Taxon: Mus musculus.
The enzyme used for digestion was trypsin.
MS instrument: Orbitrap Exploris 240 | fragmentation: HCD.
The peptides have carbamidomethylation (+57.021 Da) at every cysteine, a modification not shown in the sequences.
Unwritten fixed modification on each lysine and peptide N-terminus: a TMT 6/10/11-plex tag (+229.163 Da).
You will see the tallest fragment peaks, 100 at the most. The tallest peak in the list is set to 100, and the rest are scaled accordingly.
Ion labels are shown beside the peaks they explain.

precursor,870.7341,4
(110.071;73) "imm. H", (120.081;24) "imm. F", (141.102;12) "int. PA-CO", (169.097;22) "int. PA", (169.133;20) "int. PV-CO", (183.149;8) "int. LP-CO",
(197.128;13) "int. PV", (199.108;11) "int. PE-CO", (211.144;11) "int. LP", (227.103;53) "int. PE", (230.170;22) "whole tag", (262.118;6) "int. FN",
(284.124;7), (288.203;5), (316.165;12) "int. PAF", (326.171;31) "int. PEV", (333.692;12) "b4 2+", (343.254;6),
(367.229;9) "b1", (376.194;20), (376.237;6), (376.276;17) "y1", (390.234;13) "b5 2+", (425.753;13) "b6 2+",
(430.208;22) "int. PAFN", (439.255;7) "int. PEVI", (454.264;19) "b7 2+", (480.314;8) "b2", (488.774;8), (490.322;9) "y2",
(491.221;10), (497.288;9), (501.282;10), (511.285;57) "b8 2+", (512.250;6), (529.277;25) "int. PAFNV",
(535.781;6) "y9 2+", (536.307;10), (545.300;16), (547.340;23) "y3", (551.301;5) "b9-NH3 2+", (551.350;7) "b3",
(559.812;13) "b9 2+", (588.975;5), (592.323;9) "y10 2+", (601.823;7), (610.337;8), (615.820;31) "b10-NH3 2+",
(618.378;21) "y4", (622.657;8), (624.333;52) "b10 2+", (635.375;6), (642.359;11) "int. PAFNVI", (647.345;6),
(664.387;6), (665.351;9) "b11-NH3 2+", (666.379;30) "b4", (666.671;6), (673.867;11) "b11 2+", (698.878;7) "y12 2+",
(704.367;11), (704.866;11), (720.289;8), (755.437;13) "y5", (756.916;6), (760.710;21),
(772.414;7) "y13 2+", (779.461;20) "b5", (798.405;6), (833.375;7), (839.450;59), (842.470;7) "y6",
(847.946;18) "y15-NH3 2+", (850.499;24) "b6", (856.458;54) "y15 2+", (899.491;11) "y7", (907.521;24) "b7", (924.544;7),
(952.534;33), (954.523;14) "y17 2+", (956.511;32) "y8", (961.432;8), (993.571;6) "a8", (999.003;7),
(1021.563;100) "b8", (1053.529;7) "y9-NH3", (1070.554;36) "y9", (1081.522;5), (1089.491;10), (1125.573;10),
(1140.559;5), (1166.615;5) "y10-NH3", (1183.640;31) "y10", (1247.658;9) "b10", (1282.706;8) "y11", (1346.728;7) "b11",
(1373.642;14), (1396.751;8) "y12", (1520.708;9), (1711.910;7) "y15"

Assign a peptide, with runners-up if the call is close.
- HIADLAGNPEVILPVPAFNVINGGSHAGNK | near certain, 99%

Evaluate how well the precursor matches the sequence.
m/z (calc) = 870.7345; error = -0.5 ppm.

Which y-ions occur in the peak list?
y1, y2, y3, y4, y5, y6, y7, y8, y9, y10, y11, y12, y13, y15 and y17.